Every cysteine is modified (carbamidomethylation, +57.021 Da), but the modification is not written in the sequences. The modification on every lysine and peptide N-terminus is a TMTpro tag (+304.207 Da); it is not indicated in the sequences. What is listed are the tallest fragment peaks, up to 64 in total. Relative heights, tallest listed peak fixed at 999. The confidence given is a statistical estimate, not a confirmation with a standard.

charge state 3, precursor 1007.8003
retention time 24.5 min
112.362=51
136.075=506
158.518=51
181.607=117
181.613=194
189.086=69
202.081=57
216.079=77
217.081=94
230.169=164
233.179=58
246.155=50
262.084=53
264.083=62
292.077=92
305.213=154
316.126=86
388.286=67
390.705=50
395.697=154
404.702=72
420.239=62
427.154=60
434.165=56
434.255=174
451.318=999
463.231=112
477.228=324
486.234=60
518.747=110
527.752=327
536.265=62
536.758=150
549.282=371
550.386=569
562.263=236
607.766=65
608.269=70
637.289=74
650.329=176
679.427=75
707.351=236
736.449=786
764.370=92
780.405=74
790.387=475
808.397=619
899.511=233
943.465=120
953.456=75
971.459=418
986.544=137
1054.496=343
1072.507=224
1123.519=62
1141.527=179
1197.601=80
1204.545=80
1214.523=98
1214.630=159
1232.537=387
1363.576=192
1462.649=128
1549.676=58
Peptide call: EDTGTYTCMVSEEGGNSYGEVK
How sure: very strong, 99%
Mods: only the fixed ones
Molecular formula: C114[13C]14H199N27[15N]4O48S2
Calculated monoisotopic mass: 3020.3876 Da
Mass error: -2.8 ppm
Share of listed intensity explained: 73%
Source protein: Junctional adhesion molecule A (F11R, Q9Y624)
Organism: Homo sapiens
Observed mass: 3020.379 Da
What each peak is:
112.362=51 = ?
136.075=506 = imm. Y
158.518=51 = ?
181.607=117 = ?
181.613=194 = ?
189.086=69 = int DT-CO
202.081=57 = int NS
216.079=77 = ?
217.081=94 = int DT
230.169=164 = ?
233.179=58 = ?
246.155=50 = ?
262.084=53 = int TC
264.083=62 = int CM-CO
292.077=92 = int CM
305.213=154 = cleaved tag
316.126=86 = int GGNS
388.286=67 = ?
390.705=50 = ?
395.697=154 = ?
404.702=72 = ?
420.239=62 = ?
427.154=60 = ?
434.165=56 = ?
434.255=174 = b(1)
451.318=999 = y(1)
463.231=112 = ?
477.228=324 = ?
486.234=60 = ?
518.747=110 = ?
527.752=327 = ?
536.265=62 = ?
536.758=150 = ?
549.282=371 = b(2)
550.386=569 = y(2)
562.263=236 = ?
607.766=65 = ?
608.269=70 = ?
637.289=74 = ?
650.329=176 = b(3)
679.427=75 = y(3)
707.351=236 = b(4)
736.449=786 = y(4)
764.370=92 = ?
780.405=74 = a(5)
790.387=475 = b(5)-H2O
808.397=619 = b(5)
899.511=233 = y(5)
943.465=120 = a(6)
953.456=75 = b(6)-H2O
971.459=418 = b(6)
986.544=137 = y(6)
1054.496=343 = b(7)-H2O
1072.507=224 = b(7)
1123.519=62 = ?
1141.527=179 = ?
1197.601=80 = y(9)-NH3
1204.545=80 = a(8)
1214.523=98 = b(8)-H2O
1214.630=159 = y(9)
1232.537=387 = b(8)
1363.576=192 = b(9)
1462.649=128 = b(10)
1549.676=58 = b(11)

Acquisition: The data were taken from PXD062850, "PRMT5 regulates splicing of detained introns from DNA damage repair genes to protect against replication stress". The specimen is from Homo sapiens. The sample: material: Merkel cell carcinoma cells. The proteins had been digested by trypsin. MS/MS on Orbitrap Eclipse, fragmentation by HCD.